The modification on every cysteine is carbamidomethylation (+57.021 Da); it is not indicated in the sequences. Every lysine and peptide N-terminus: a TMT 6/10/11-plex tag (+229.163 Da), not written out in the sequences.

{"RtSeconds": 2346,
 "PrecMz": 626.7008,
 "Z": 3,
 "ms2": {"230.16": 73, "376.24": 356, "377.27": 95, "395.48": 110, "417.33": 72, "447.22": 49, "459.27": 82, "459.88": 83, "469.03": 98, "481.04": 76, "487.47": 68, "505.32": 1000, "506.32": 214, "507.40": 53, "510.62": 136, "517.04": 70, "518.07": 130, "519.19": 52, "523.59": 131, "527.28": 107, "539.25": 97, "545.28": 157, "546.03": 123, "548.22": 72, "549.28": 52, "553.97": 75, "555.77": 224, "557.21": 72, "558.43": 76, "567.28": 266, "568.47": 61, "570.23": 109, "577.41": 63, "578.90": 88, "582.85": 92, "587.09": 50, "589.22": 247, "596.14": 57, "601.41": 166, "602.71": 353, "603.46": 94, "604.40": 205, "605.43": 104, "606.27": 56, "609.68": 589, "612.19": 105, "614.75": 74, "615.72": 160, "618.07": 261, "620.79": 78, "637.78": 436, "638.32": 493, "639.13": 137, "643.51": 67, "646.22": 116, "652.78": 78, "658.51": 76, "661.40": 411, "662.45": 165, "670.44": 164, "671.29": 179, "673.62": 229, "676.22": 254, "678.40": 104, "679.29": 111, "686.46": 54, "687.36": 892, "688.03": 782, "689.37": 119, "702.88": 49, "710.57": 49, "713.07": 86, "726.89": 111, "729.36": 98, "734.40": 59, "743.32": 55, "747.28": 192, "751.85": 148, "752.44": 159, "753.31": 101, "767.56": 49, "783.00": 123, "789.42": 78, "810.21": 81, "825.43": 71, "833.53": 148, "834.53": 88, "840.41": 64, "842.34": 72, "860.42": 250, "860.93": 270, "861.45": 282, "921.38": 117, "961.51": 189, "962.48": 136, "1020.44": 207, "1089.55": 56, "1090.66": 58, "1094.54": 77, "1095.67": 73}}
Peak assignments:
376.24  y1
377.27  y1 13C
459.27  y6++
505.32  y2
506.32  y2 13C
523.59  y7++
545.28  b7++
604.40  y3
605.43  y3 13C
609.68  b8++
638.32  b9++
661.40  y4
662.45  y4 13C
670.44  b4
678.40  b10-H2O++
687.36  b10++
751.85  b11++
789.42  y5
833.53  b5
834.53  b5 13C
961.51  b6
962.48  b6 13C
1089.55  b7
Leading candidate: LVDLYQQQGVEK (99%)
Modified residues: only the fixed ones | Formula: C79[13C]8H142N18[15N]2O25 | Calculated monoisotopic mass: 1877.0664 Da | Bonds covered: 8 of 11 | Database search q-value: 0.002 | Protein: Transaldolase A (talA, P0A869) | Protein positions: 114-125 | Specificity: one end was not made by the enzyme | Residues whose order the peaks leave open: L1-L4

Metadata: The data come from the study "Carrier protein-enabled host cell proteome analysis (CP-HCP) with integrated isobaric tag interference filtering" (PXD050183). Sample: Escherichia coli. The sample: strain: DH5-alpha; material: cell lysate digest; medium: LB broth. The proteins had been digested by trypsin. The instrument in this experiment was Orbitrap Fusion; ions were fragmented by CID. The fragment scans are low resolution (about ±0.5 m/z).